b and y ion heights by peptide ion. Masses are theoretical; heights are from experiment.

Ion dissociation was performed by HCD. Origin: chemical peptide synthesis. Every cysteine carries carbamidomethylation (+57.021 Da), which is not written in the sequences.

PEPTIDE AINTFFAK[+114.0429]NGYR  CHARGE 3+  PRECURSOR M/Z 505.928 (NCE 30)
175.1190 (rel. int. 29) y1+
185.1284 (rel. int. 48) b2+
299.1714 (rel. int. 10) b3+
338.1823 (rel. int. 10) y2+
376.1959 (rel. int. 8) y5++
395.2037 (rel. int. 32) y3+
411.7145 (rel. int. 17) y6++
485.2487 (rel. int. 36) y7++
509.2467 (rel. int. 72) y4+
558.7829 (rel. int. 37) y8++
609.3067 (rel. int. 27) y9++
666.3282 (rel. int. 18) y10++
694.3559 (rel. int. 28) b6+
751.3846 (rel. int. 52) y5+
822.4217 (rel. int. 94) y6+
969.4901 (rel. int. 100) y7+
1116.5585 (rel. int. 40) y8+

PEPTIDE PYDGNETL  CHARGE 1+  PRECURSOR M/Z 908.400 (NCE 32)
132.1019 (rel. int. 6) y1+
233.1496 (rel. int. 10) y2+
261.1234 (rel. int. 38) b2+
376.1503 (rel. int. 100) b3+
433.1718 (rel. int. 52) b4+
547.2147 (rel. int. 45) b5+
676.2573 (rel. int. 81) b6+
777.3050 (rel. int. 28) b7+
811.3469 (rel. int. 8) y7+

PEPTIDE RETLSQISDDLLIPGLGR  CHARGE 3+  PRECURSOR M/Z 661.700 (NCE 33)
175.1190 (rel. int. 5) y1+
250.1530 (rel. int. 17) y5++
402.2459 (rel. int. 5) y4+
414.7323 (rel. int. 3) b7++
458.2484 (rel. int. 5) b8++
499.2987 (rel. int. 100) y5+
573.2753 (rel. int. 8) b10++
587.3148 (rel. int. 5) b5+
612.3828 (rel. int. 33) y6+
715.3734 (rel. int. 29) b6+
725.4669 (rel. int. 31) y7+
828.4574 (rel. int. 17) b7+
838.5509 (rel. int. 2) y8+
915.4894 (rel. int. 1) b8+
953.5778 (rel. int. 3) y9+
1030.5164 (rel. int. 4) b9+
1068.6047 (rel. int. 3) y10+
1145.5433 (rel. int. 39) b10+
1155.6368 (rel. int. 7) y11+
1258.6273 (rel. int. 16) b11+
1371.7114 (rel. int. 13) b12+

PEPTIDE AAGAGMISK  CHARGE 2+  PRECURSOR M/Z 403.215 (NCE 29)
143.0815 (rel. int. 40) b2+
147.1128 (rel. int. 5) y1+
200.1030 (rel. int. 13) b3+
234.1448 (rel. int. 20) y2+
271.1401 (rel. int. 2) b4+
303.6676 (rel. int. 2) y6++
328.1616 (rel. int. 2) b5+
347.2289 (rel. int. 13) y3+
367.6969 (rel. int. 3) y8++
478.2694 (rel. int. 3) y4+
535.2908 (rel. int. 28) y5+
606.3279 (rel. int. 13) y6+
663.3494 (rel. int. 100) y7+
734.3865 (rel. int. 17) y8+

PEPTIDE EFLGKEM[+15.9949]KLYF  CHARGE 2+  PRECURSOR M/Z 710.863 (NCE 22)
166.0863 (rel. int. 19) y1+
277.1183 (rel. int. 40) b2+
329.1496 (rel. int. 74) y2+
390.2024 (rel. int. 12) b3+
442.2336 (rel. int. 11) y3+
516.2651 (rel. int. 9) y8++
546.7916 (rel. int. 39) b9++
570.3286 (rel. int. 8) y4+
572.8072 (rel. int. 40) y9++
628.3232 (rel. int. 100) b10++
646.3414 (rel. int. 20) y10++
704.3614 (rel. int. 13) b6+
717.3640 (rel. int. 9) y5+
846.4066 (rel. int. 13) y6+
851.3968 (rel. int. 5) b7+
974.5016 (rel. int. 10) y7+
979.4918 (rel. int. 22) b8+
1031.5231 (rel. int. 30) y8+
1092.5758 (rel. int. 47) b9+
1144.6071 (rel. int. 19) y9+

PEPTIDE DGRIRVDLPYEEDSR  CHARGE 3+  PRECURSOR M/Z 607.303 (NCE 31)
175.1190 (rel. int. 4) y1+
262.1510 (rel. int. 100) y2+
299.6746 (rel. int. 3) b5++
329.1568 (rel. int. 2) b3+
349.2088 (rel. int. 9) b6++
377.1779 (rel. int. 3) y3+
406.7223 (rel. int. 77) b7++
448.1932 (rel. int. 8) y7++
463.2643 (rel. int. 10) b8++
506.2205 (rel. int. 3) y4+
593.3224 (rel. int. 4) b10++
598.3420 (rel. int. 2) b5+
635.2631 (rel. int. 5) y5+
657.8437 (rel. int. 6) b11++
722.3650 (rel. int. 16) b12++
746.3755 (rel. int. 2) y12++
779.8784 (rel. int. 75) b13++
798.3264 (rel. int. 4) y6+
812.4373 (rel. int. 3) b7+
823.3945 (rel. int. 1) b14++
895.3792 (rel. int. 12) y7+
1008.4633 (rel. int. 12) y8+

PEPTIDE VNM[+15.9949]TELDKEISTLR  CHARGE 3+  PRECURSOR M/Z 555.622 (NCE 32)
175.1190 (rel. int. 18) y1+
214.1186 (rel. int. 28) b2+
288.2030 (rel. int. 8) y2+
295.1870 (rel. int. 3) y5++
361.1540 (rel. int. 6) b3+
389.2507 (rel. int. 16) y3+
423.7558 (rel. int. 13) y7++
476.2827 (rel. int. 100) y4+
481.2693 (rel. int. 12) y8++
537.8113 (rel. int. 25) y9++
589.3668 (rel. int. 68) y5+
602.3326 (rel. int. 32) y10++
652.8564 (rel. int. 67) y11++
718.4094 (rel. int. 59) y6+
726.3741 (rel. int. 76) y12++
783.3956 (rel. int. 92) y13++
819.3553 (rel. int. 2) b7+
846.5043 (rel. int. 29) y7+
961.5313 (rel. int. 39) y8+
1074.6154 (rel. int. 21) y9+
1203.6580 (rel. int. 13) y10+
1304.7056 (rel. int. 9) y11+